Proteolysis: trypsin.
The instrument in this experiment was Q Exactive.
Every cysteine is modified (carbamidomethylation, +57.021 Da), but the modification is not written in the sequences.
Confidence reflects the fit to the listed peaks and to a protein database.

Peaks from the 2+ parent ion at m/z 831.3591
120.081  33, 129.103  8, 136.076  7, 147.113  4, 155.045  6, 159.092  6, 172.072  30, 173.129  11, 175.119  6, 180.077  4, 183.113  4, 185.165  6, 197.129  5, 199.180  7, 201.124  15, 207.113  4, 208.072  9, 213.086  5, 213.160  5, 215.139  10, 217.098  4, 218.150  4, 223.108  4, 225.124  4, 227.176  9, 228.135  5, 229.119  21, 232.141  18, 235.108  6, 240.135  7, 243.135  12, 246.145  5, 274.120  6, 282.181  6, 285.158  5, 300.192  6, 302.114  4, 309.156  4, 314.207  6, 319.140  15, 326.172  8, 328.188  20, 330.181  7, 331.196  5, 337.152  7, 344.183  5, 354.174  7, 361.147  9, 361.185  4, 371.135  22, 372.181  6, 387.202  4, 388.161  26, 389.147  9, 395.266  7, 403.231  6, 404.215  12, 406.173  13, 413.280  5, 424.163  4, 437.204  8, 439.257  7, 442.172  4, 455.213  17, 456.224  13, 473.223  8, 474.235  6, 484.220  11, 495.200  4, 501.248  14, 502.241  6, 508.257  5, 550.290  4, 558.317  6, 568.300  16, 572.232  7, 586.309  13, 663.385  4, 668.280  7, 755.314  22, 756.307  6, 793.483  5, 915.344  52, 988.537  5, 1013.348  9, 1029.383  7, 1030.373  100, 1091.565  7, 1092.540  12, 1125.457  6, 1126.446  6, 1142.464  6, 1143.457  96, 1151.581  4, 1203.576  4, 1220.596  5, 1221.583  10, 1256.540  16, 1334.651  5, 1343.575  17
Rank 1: GNFSILN[Deamidated]CSCFEGR
Confidence: high, 99%
Other contenders: none in contention
Elemental formula: C69H104N20O24S2; Error: +3.8 ppm; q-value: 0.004; Observed mass: 1660.704 Da; Order not fixed by the main ion series: G1-N2
Assigned peaks: 120.081 [imm(F)] | 155.045 [b2-NH3] | 172.072 [b2] | 173.129 [SI-CO internal] | 175.119 [y1] | 183.113 [SI-H2O internal] | 199.180 [IL-CO internal] | 201.124 [SI internal] | 207.113 [FS-CO internal] | 217.098 [FS-H2O internal] | 227.176 [IL internal] | 229.119 [LN[Deamidated] internal] | 232.141 [y2] | 235.108 [FS internal] | 302.114 [b3-NH3] | 314.207 [SIL internal] | 319.140 [b3] | 361.185 [y3] | 388.161 [b4-H2O] | 389.147 [b4-NH3] | 406.173 [b4] | 501.248 [b5-H2O] | 508.257 [y4] | 572.232 [y9++] | 668.280 [y5] | 755.314 [y6] | 915.344 [y7] | 1013.348 [y8-NH3] | 1030.373 [y8] | 1143.457 [y9] | 1256.540 [y10] | 1343.575 [y11]